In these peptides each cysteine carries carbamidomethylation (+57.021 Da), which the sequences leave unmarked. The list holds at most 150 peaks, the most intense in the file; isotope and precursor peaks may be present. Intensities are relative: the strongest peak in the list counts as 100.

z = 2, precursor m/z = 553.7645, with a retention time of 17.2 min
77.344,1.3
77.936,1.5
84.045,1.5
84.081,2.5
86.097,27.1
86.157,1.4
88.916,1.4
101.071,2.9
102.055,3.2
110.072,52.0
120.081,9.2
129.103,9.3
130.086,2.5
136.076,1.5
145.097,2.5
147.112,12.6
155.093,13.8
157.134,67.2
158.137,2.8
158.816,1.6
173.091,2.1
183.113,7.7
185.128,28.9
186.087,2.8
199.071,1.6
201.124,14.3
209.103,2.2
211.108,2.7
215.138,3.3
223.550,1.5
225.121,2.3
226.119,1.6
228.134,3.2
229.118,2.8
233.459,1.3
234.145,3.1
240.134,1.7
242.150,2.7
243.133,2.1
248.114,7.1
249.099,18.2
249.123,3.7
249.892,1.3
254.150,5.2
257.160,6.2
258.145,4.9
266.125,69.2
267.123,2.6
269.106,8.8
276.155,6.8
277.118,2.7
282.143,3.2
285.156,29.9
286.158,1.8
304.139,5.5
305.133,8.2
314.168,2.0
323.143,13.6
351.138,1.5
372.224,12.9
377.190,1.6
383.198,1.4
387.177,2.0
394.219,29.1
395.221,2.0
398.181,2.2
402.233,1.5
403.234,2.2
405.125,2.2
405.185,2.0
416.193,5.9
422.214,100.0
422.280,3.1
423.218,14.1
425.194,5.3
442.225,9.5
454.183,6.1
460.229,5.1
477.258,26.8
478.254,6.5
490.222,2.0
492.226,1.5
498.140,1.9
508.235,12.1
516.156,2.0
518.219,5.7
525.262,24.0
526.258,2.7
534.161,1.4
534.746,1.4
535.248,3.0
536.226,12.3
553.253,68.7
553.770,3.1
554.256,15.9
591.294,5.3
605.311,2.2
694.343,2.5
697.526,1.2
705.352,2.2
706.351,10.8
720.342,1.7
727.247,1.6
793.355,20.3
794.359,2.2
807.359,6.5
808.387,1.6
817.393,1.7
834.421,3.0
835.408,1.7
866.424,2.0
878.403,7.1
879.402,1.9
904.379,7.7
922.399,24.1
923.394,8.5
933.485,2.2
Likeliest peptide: EVASDLEESK
Confidence: 90%
Calculated mass: 1105.5139 Da; Mass error: +0.5 ppm; Share of listed intensity explained: 10%; Backbone bonds with an ion: 7 of 9; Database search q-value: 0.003; Source protein: AMP deaminase (PSYICH_LOCUS11992, A0A9P0D8Z4); Protein's organism: Psylliodes chrysocephalus
Labelled peaks:
86.097: Imm-L/I
201.124: a2+
147.112: y1+
129.103: y1-H2O+
878.403: y8+
807.359: y7+
102.055: a1+
282.143: b3-H2O+
234.145: y2+
229.118: b2+
211.108: b2-H2O+
130.086: y1-NH3+
84.081: Imm-K-NH3
605.311: y5+
879.402: y8+ M+1
720.342: y6+
492.226: y4+
84.045: Imm-E-H2O

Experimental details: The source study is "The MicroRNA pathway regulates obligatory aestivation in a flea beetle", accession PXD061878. Sampled organism(s): Psylliodes chrysocephalus. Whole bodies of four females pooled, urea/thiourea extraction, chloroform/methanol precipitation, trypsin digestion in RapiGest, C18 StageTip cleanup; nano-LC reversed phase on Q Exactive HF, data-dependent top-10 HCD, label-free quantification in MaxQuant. Conditions of this sample: material: whole body, adult females (pool of 4). Proteolysis was carried out with trypsin. Spectra were acquired by HCD fragmentation.